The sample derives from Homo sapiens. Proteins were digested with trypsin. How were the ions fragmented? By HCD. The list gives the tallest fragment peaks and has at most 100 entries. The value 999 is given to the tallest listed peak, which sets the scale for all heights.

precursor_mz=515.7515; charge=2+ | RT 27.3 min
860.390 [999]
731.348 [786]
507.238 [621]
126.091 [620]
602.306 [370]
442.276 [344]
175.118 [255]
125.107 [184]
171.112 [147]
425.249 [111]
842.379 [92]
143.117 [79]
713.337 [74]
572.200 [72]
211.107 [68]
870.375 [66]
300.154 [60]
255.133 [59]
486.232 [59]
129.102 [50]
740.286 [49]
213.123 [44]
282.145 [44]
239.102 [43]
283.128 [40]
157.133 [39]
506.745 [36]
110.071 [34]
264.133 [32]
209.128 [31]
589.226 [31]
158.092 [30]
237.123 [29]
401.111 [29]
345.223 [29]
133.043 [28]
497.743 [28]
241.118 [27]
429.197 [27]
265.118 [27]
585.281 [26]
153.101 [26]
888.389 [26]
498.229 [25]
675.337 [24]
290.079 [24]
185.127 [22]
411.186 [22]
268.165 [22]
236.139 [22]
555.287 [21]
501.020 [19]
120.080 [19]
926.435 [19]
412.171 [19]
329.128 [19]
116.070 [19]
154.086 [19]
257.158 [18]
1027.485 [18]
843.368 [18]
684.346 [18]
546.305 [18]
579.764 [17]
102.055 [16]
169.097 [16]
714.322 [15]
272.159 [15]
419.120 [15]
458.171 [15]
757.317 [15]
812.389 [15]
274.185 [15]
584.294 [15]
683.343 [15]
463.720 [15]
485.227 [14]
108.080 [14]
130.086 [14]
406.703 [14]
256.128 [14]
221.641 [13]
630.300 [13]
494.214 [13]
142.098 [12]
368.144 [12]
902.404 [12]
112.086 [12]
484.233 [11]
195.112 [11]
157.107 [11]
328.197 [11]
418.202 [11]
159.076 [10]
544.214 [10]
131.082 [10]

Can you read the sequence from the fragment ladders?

A precursor at m/z 515.7515 with charge 2+ means a neutral mass of 1029.488 Da.

y ladder, starting at 19.018 for water plus a proton, read from the C-terminus:
y1 175.118: +156.100 = R
y2 274.185: +99.067 = V
y3 345.223: +71.038 = A
y4 442.276: +97.053 = P
y5 602.306: +160.030 = C(+57.02)
y6 731.348: +129.042 = E
y7 860.390: +129.042 = E
Interval from the last y ion to the full peptide (MH+): 170.11 = tentatively A + V, or G + L/I, order unknown

b fragments, read from the N-terminus, starting with one proton (1.007):
b? 171.112: +170.105 = tentatively A + V, or G + L/I, order unknown
b? 300.154: +129.042 = E
b? 429.197: +129.043 = E
b? 589.226: +160.029 = C(+57.02)
b? 757.317: +168.091 = tentatively A + P, order unknown
Last b ion to MH+ minus water: 255.17 = tentatively R + V, order unknown

So far the sequence reads <gap 170.105>EEC(cam)PAVR, with masses in place of the unread parts.

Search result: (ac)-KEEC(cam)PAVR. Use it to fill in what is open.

The gap of 170.105 is (ac)-K, calculated 170.106.
Peptide mass: 1029.491 Da (calculated).

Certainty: secure, 99%
Ions assigned:
- y1+, 175.118
- y2+, 274.185
- y3+, 345.223
- y4+, 442.276
- y4++, 221.641
- y5+, 602.306
- y6+, 731.348
- y7+, 860.390
- b1+, 171.112
- b2+, 300.154
- b3+, 429.197
- b4+, 589.226
- b6+, 757.317
- y1-H2O+, 157.107
- y1-NH3+, 158.092
- y2-NH3+, 257.158
- y3-NH3+, 328.197
- y4-NH3+, 425.249
- y5-NH3+, 585.281
- y6-H2O+, 713.337
- y6-NH3+, 714.322
- y7-H2O+, 842.379
- y7-NH3+, 843.368
- b2-H2O+, 282.145
- b2-NH3+, 283.128
- b3-H2O+, 411.186
- b3-NH3+, 412.171
- b4-NH3+, 572.200
- b6-NH3+, 740.286
- a1+, 143.117
- a2+, 272.159
- parent-H2O++, 506.745
- parent-NH3++, 507.238
- int PA, 169.097
- int PAV, 268.165
- int EC(cam), 290.079
- int C(cam)PA, 329.128
- int EEC(cam)-H2O, 401.111
- int EEC(cam), 419.120
- int EC(cam)PA, 458.171
- imm(E), 102.055
- imm(R-NH3), 112.086
- imm(C(cam)), 133.043
Probably co-isolated: LATTMTNHEKNER [z=3] - b2+ 185.127, y3+ 418.202, y5+ 675.337, y7+ 926.435, y8+ 1027.485